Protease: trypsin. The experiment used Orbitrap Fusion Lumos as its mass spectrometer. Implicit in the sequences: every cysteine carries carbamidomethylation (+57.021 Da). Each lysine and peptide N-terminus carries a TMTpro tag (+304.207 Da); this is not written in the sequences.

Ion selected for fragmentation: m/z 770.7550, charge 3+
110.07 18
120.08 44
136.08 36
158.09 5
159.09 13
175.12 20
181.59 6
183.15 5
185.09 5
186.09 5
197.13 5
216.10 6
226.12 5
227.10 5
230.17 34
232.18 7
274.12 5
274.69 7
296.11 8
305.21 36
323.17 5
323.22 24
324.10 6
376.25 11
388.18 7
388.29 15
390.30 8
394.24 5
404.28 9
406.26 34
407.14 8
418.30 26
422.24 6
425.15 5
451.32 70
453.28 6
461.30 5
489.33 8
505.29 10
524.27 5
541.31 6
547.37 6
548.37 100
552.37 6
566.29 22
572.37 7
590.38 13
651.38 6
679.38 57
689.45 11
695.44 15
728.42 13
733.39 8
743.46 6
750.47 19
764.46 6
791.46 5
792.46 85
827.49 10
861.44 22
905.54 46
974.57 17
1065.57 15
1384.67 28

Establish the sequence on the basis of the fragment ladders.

Neutral mass 2309.243 Da (precursor m/z 770.7550, 3+).

y ions in order from the C-terminus, measured from water plus a proton (19.018):
y1 451.32: +432.30 = K(+304.21)
y2 548.37: +97.05 = P
y3 695.44: +147.07 = F
MH+ minus the last y ion: 1614.81 = a stretch that the mass alone does not identify

We read the b series from the N-terminus, starting from a proton (1.007):
b1 406.26: +405.25 = T with the terminal +304.21
b2 566.29: +160.03 = C(+57.02)
b3 679.38: +113.09 = L/I
b4 792.46: +113.08 = L/I
b5 905.54: +113.08 = L/I
b6 1065.57: +160.03 = C(+57.02)

From b 1065.57, y 695.44 and the neutral mass: 550.25 = a stretch that the mass alone does not identify

From these steps alone: TCLLLC<550.25>FPK. I and L are not distinguished.

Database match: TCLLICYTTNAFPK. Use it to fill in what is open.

Gap 550.25 -> YTTNA (550.239)
The whole peptide comes to 2309.241 Da, against 2309.243 measured.

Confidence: 99%
Peak assignments: y2 548.37 | b4 792.46 | y1 451.32 | b3 679.38 | b5 905.54 | immonium F 120.08 | tag ion 305.21 | immonium Y 136.08 | b1 406.26 | b2 566.29 | b6 1065.57 | y3 695.44 | int CY-CO 296.11 | int CYT-H2O 407.14 | int TTNA 388.18 | y2^2+ 274.69 | a3 651.38 | int TN 216.10 | a4 764.46 | int CY 324.10 | int NA-CO 158.09 | int NA 186.09 | int CYT 425.15 | int CL 274.12